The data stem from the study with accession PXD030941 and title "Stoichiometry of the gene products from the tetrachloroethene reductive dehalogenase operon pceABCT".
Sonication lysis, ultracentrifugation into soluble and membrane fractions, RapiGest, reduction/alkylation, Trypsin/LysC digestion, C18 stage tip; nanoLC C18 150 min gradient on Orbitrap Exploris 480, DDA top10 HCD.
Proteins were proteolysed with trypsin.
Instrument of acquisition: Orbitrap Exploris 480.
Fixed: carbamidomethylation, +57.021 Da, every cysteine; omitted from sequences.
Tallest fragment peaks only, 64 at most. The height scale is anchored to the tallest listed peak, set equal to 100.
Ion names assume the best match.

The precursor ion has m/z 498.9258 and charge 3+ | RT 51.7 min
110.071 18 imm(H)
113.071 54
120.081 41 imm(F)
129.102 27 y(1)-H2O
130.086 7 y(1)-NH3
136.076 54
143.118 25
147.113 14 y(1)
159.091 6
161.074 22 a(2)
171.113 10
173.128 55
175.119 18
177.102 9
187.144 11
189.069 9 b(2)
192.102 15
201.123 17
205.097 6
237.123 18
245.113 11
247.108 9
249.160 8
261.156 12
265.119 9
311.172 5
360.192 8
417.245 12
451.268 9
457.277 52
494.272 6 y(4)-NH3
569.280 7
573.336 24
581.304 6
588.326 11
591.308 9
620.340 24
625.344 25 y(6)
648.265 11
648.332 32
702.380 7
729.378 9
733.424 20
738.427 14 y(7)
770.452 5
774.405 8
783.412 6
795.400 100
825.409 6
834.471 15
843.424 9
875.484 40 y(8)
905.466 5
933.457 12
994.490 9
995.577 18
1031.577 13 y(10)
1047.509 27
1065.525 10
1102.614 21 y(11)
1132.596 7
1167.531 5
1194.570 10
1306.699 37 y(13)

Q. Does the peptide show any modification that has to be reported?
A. No modifications to list.

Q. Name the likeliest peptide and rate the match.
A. GMGFAGVHIGGHNIK [99%]
Looks chimeric with: KM(+15.99)QEDFEGVLER, charge 3, m/z 499.57; its peaks: 175.119 (y(1)); 417.245 (y(3)); 573.336 (y(5)); 648.265 (b(5)); 702.380 (y(6))